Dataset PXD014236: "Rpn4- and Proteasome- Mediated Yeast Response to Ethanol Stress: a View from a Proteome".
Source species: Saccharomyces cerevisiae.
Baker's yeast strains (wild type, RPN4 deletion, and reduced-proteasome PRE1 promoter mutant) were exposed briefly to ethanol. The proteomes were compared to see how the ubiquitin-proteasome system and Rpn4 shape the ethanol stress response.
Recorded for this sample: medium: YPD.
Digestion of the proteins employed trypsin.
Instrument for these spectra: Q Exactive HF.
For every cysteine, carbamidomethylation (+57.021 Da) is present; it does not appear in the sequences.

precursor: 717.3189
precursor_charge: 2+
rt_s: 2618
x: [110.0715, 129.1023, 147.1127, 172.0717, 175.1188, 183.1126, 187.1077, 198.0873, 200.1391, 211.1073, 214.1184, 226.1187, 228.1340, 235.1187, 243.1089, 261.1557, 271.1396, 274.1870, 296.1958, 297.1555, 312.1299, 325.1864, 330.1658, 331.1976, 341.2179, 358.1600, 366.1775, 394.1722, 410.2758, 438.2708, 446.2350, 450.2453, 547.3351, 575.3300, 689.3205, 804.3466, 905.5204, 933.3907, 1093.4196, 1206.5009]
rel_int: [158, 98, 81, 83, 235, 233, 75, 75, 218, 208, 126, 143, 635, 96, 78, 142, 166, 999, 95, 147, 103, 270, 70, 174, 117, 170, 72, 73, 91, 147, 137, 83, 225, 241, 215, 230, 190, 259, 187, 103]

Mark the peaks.
274.19: y2
228.13: b2
933.39: y8
175.12: y1
804.35: y7
200.14: a2
689.32: y6
211.11: b2-NH3
1093.42: y9
446.24: y4
341.22: b3
1206.50: y10

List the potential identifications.
LNLCEDNEGDVR (very high)